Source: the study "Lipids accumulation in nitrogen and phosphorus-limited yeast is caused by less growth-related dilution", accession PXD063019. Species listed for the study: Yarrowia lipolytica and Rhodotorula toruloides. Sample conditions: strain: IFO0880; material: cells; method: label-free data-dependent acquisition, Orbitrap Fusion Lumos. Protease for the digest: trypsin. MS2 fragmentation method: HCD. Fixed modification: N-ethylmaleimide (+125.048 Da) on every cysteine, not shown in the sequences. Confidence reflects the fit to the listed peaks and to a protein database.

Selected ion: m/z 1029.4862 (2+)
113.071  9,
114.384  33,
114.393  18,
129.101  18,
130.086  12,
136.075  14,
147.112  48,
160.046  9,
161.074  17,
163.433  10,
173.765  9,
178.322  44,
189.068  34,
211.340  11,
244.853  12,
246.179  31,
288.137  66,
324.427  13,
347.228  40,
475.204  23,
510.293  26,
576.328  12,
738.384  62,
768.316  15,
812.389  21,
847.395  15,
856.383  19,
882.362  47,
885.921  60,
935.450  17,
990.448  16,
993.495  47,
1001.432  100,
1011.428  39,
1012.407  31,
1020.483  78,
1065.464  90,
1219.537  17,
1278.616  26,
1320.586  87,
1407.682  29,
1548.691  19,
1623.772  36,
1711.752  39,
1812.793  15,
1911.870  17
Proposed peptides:
  [Acetyl]-M[Oxidation]VFSEEQRPGTPMYTVK [90%]
Calculated mass: 2056.9598 Da
Intensity explained: 47%
Bond coverage: 7 of 16
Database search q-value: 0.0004
Order taken from the database: M1-R8, P9-G10, P12-M13
Matched peaks: 129.10 [y1-H2O]; 130.09 [y1-NH3]; 136.08 [immonium Y]; 147.11 [y1]; 246.18 [y2]; 347.23 [y3]; 510.29 [y4]; 738.38 [y6]; 856.38 [b14(2+)]; 993.50 [y9]; 1020.48 [precursor-H2O(2+)]; 1065.46 [b8]; 1219.54 [b10]; 1320.59 [b11]; 1548.69 [b13]; 1711.75 [b14]; 1812.79 [b15]; 1911.87 [b16]